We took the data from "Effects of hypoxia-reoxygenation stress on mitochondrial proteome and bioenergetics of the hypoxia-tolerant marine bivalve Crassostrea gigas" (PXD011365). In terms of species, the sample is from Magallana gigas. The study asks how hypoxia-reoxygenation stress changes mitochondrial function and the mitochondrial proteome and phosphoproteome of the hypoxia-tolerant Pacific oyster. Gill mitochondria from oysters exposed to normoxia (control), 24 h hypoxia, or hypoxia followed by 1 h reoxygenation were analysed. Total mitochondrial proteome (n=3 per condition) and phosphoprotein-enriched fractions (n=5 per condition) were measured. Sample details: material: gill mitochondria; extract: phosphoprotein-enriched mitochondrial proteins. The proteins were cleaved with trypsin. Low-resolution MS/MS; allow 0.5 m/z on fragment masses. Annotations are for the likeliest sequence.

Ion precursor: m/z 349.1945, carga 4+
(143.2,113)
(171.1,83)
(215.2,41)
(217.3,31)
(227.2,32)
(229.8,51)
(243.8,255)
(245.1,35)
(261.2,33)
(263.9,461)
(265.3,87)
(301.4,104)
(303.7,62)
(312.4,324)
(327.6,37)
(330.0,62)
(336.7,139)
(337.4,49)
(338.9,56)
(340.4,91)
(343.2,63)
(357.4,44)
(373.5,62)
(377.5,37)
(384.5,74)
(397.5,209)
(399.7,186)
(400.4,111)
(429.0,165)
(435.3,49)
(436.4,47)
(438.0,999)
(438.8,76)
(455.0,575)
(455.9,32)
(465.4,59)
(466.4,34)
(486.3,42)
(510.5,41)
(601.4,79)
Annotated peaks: 263.9: y(4)(2+) | 312.4: y(5)(2+) +P | 397.5: y(7)(2+) +VA | 265.3: y(7)(3+) | 455.0: y(8)(2+) +D | 486.3: b(4) | 243.8: b(4)(2+) | 301.4: b(5)(2+) +D
Candidate sequences:
#1 SRLEDVAPHLTR, firm
Elemental formula: C59H100N20O19 | Calculated mass: 1392.7474 Da | Error: +1.1 ppm | Intensity explained: 40% | Cleavages seen: 4 of 11 | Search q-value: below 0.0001 | Order not shown by the fragments: S1-E4, V6-A7, H9-R12